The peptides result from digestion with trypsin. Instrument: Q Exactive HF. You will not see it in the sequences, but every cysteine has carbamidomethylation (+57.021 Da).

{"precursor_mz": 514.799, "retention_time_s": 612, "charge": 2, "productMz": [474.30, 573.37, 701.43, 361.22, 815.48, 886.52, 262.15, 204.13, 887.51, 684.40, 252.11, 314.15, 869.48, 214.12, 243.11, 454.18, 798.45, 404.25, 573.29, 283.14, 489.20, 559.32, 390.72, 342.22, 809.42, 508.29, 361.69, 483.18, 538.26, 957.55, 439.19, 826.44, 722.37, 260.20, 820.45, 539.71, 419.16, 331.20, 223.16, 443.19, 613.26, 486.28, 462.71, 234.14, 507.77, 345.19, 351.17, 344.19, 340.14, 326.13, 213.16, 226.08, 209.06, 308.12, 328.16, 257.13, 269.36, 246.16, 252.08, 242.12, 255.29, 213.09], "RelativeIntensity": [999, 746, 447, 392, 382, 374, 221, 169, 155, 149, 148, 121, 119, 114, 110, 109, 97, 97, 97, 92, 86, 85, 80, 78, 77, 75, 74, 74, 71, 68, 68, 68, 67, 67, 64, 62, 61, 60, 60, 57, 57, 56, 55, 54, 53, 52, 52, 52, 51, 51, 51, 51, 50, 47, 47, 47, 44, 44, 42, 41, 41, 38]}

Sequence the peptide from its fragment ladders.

The uncharged mass of the precursor at m/z 514.799 (2+) is 1027.583 Da.

y ladder from the C-terminus, baseline water + proton = 19.018:
y2 262.15: +243.13 = tentatively D + K, or R + S, order unknown
y3 361.22: +99.07 = V
y4 474.30: +113.08 = L/I
y5 573.37: +99.07 = V
y6 701.43: +128.06 = Q
y7 815.48: +114.05 = N
y8 886.52: +71.04 = A
y9 957.55: +71.03 = A
From the last y ion to the intact peptide (MH+): 71.04 = A

b series (read from the N-terminus; start 1.007, a proton):
b 214.12: +213.11 = tentatively G + R, or N + V, order unknown
b 328.16: +114.04 = N

Combined: AAANQVLV[243.13]. These steps give only the mass of each gap. Read L as L or I.

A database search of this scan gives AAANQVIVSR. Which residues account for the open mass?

243.13: SR, 243.133 by calculation
Its calculated mass is 1027.577 Da, and the precursor gives 1027.583.

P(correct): 99%
Explained peaks:
ion	m/z
y4+	474.30
y5+	573.37
y6+	701.43
y3+	361.22
y7+	815.48
y8+	886.52
y2+	262.15
y6-NH3+	684.40
internal ANQ	314.15
y8-NH3+	869.48
b3+	214.12
internal NQ	243.11
y7-NH3+	798.45
y6-H2O++	342.22
b6-NH3+	538.26
y9+	957.55
b5-NH3+	439.19
y3-NH3+	344.19
internal VI	213.16
b4+	328.16
internal AAN	257.13